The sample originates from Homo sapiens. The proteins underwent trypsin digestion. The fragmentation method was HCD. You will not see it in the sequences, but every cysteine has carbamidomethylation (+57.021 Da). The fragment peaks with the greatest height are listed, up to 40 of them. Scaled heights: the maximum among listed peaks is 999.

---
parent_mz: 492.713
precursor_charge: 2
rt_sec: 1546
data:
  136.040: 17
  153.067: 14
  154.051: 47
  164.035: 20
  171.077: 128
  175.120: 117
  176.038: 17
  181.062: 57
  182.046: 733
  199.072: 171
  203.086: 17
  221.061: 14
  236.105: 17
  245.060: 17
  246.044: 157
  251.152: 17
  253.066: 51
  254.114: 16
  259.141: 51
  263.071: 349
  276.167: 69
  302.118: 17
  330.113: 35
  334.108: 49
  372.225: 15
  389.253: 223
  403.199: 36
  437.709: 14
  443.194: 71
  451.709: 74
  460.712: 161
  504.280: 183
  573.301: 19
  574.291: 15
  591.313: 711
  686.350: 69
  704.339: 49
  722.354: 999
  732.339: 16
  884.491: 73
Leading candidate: DM(ox)MSDLTR
Est. probability: 0.99
Other possibilities: none close
Theoretical neutral mass: 983.4052 Da
Protein match: Engulfment and cell motility protein 1 (ELMO1, Q92556)
Position in protein: 676-683
Taxon: Homo sapiens
Neutral mass: 983.411 Da
Residues whose order the peaks leave open: D1-M2
Peak annotations: y1 = 175.12, y2 = 276.17, y3 = 389.25, y4 = 504.28, y5 = 591.31, y6 = 722.35, b2 = 263.07, y2-NH3 = 259.14, y3-NH3 = 372.23, y5-H2O = 573.30, y5-NH3 = 574.29, y6-H2O = 704.34, b2-CH4SO = 199.07, b2-H2O = 245.06, b3-CH4SO = 330.11, p-CH4SO++ = 460.71, int MSD = 334.11